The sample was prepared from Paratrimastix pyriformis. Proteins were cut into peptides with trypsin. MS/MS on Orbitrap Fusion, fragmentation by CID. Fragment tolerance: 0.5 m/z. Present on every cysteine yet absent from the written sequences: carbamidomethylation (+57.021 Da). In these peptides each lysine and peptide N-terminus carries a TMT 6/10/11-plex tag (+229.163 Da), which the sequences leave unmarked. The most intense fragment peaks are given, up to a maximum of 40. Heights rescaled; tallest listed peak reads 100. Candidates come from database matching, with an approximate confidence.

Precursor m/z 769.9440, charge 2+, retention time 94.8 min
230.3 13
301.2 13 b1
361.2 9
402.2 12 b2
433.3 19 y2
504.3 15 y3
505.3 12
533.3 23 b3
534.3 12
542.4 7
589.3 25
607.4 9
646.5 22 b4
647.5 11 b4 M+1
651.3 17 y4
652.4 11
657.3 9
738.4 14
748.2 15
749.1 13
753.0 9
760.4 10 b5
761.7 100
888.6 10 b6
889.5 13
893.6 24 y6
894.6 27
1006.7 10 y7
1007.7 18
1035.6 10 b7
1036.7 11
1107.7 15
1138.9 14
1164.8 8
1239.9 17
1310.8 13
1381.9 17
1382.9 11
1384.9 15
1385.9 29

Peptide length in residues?
Its length is 10 residues.

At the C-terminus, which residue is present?
Lysine, symbol K.

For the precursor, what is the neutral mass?
Applying (m/z − 1.00728) × 2 yields 1537.873 Da.

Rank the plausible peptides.
1. ATMINQFAGK [99%]

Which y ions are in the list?
y2, y3, y4, y6 and y7.

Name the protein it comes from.
Uncharacterized protein (PAPYR_8317, A0ABQ8UGH5), residues 181 to 190.